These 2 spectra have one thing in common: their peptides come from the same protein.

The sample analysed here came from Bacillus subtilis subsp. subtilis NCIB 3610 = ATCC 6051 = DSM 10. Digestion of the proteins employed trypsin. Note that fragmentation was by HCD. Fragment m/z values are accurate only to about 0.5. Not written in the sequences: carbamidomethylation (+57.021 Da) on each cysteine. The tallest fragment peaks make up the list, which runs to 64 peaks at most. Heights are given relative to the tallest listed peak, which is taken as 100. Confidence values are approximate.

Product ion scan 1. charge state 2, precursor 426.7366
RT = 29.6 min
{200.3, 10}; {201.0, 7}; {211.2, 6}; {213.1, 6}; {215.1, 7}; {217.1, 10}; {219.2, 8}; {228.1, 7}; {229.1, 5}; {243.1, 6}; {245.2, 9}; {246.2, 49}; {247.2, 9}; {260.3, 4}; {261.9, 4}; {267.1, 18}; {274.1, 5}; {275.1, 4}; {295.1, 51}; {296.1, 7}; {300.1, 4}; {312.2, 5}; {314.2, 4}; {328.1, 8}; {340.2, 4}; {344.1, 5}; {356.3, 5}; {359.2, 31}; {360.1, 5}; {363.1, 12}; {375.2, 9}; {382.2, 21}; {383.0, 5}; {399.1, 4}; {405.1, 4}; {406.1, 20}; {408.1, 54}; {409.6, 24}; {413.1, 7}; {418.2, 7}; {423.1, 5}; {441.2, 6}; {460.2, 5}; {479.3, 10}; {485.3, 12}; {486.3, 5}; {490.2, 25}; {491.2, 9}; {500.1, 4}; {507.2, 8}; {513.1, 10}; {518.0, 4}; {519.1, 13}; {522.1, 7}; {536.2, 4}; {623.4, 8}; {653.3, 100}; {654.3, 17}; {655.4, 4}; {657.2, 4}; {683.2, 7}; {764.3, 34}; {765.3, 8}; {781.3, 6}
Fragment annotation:
246.2  y2
359.2  y3
490.2  y4
653.3  y5
781.3  y6
363.1  b3
228.1  y2-18
360.1  y3 M+1
491.2  y4 M+1
654.3  y5 M+1
Peptide call: AQYMLVK
Confidence in the match: very strong

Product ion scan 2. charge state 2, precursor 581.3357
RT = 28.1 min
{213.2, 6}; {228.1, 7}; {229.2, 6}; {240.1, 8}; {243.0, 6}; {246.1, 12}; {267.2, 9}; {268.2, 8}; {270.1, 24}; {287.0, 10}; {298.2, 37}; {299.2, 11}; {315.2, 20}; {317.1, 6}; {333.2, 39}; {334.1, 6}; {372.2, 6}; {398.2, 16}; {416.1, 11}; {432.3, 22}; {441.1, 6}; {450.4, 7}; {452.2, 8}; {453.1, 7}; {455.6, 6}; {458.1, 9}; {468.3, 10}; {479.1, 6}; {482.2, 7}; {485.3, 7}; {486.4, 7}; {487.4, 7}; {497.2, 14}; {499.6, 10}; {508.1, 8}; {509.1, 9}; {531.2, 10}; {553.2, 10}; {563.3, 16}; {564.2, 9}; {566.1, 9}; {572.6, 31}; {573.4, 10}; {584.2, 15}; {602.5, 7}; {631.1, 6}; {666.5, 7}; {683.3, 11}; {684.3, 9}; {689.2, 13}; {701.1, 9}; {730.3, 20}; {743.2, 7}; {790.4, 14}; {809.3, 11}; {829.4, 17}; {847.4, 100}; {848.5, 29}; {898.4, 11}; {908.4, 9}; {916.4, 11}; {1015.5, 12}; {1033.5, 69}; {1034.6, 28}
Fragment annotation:
246.1  y2
333.2  y3
432.3  y4
531.2  y5
790.4  y8
847.4  y9
1033.5  y10
372.2  b3
631.1  b6
730.3  b7
829.4  b8
916.4  b9
1015.5  b10
228.1  y2-18
898.4  b9-18
287.0  a2
315.2  b2 or y3-18
572.6  parent-18(2+)
848.5  y9 M+1
1034.6  y10 M+1
Peptide call: KWGTGTVVSVK
Confidence in the match: very strong

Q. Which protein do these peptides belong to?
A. ATP-dependent DNA helicase PcrA (pcrA, O34580).

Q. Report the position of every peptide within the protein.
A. AQYMLVK (231-237), KWGTGTVVSVK (698-708).

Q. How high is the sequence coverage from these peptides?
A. The peptides cover 18 of the 739 residues, i.e. 2%.